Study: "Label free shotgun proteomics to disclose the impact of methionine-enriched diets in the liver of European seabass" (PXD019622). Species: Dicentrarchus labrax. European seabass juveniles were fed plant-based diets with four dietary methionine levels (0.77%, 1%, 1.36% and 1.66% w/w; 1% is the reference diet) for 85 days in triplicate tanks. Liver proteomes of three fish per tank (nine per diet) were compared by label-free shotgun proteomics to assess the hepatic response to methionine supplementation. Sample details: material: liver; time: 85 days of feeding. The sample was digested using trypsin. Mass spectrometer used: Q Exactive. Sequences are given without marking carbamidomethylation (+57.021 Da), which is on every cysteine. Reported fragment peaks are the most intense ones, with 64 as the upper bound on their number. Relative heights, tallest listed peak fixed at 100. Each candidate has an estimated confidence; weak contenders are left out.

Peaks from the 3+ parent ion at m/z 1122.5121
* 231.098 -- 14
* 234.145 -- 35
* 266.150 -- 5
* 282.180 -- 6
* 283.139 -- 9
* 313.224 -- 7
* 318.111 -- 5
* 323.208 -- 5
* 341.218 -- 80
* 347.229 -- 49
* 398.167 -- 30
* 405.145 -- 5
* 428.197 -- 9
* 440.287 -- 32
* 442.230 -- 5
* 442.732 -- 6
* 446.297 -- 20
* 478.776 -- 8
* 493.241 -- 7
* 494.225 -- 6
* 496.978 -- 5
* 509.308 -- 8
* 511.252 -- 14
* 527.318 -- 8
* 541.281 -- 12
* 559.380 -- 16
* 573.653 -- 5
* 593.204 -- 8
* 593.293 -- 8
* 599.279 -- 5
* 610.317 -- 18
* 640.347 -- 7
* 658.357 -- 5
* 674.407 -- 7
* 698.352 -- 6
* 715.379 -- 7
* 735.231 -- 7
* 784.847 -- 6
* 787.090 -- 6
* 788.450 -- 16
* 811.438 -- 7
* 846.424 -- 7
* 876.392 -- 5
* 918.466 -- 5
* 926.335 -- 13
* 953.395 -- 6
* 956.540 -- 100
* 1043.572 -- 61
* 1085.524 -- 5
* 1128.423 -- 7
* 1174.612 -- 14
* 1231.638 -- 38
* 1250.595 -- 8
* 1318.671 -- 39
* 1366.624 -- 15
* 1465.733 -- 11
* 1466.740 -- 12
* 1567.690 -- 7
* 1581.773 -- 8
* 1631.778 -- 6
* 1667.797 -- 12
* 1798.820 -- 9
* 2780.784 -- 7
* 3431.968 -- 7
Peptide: NILVSMGMADAFDMAMSDFSGMSPANDLVLSK
Conf.: secure, 99%
PTMs: none
Elemental formula: C143H229N35O48S5
Cleavages seen: 21 of 31
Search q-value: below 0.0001
Precursor neutral mass: 3364.514 Da
What each peak is:
m/z 234.15: y2+
m/z 283.14: PAN internal
m/z 313.22: a3+
m/z 318.11: MAD internal
m/z 323.21: b3-H2O+
m/z 341.22: b3+
m/z 347.23: y3+
m/z 398.17: PAND internal
m/z 405.15: AMSD internal
m/z 440.29: b4+
m/z 442.23: NDLV internal
m/z 446.30: y4+
m/z 478.78: y9++
m/z 509.31: b5-H2O+
m/z 511.25: PANDL internal
m/z 527.32: b5+
m/z 559.38: y5+
m/z 610.32: PANDLV internal
m/z 640.35: b6-H2O+
m/z 658.36: b6+
m/z 674.41: y6+
m/z 698.35: b7-NH3+
m/z 715.38: b7+
m/z 788.45: y7+
m/z 846.42: b8+
m/z 956.54: y9+
m/z 1043.57: y10+
m/z 1174.61: y11+
m/z 1231.64: y12+
m/z 1250.60: b12+
m/z 1318.67: y13+
m/z 1465.73: y14+
m/z 1466.74: y14+ isotope
m/z 1567.69: b15+
m/z 1667.80: y16+
m/z 1798.82: y17+